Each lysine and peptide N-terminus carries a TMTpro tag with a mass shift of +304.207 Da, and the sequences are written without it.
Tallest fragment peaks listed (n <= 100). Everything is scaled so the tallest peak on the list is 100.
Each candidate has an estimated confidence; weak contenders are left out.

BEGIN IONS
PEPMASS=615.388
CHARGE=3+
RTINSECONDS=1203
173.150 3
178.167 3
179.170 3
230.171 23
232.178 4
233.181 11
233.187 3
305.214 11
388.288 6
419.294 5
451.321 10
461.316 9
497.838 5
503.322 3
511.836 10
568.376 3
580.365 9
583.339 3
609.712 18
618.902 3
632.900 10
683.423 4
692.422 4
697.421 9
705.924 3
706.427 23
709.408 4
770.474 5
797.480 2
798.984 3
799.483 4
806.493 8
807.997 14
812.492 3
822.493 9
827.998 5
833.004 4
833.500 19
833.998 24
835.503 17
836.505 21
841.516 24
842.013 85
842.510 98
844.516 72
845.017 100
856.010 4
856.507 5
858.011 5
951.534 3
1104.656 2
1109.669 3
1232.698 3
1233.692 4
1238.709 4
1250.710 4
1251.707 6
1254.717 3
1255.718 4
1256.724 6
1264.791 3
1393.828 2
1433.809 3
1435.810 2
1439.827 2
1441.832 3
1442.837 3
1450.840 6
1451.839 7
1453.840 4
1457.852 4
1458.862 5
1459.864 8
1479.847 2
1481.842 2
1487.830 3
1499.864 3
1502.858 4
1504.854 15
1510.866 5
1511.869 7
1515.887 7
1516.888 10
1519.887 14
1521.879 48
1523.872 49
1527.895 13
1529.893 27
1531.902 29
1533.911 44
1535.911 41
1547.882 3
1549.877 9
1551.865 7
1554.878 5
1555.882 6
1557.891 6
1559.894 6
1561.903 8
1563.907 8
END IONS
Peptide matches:
- RKELEEK - 90%
PTMs: only the fixed ones; Molecular formula: C63[13C]21H145N15[15N]6O23; Monoisotopic mass: 1843.1349 Da
Peak annotations: 305.214 is cleaved tag, 451.321 is y1, 461.316 is b1, 503.322 is b3-NH3++, 511.836 is b3++, 568.376 is b4++, 580.365 is y2, 609.712 is parent-NH3+++, 632.900 is b5++, 683.423 is y6-H2O++, 692.422 is y6++, 697.421 is b6++, 709.408 is y3, 822.493 is y4, 951.534 is y5, 1264.791 is b5, 1393.828 is b6

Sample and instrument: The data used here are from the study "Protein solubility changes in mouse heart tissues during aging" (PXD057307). The sample was obtained from Mus musculus. Recorded for this sample: material: heart tissue; fraction: 40. The protein sample was treated with trypsin for digestion. Fragment spectra were generated by HCD and measured on Q Exactive HF.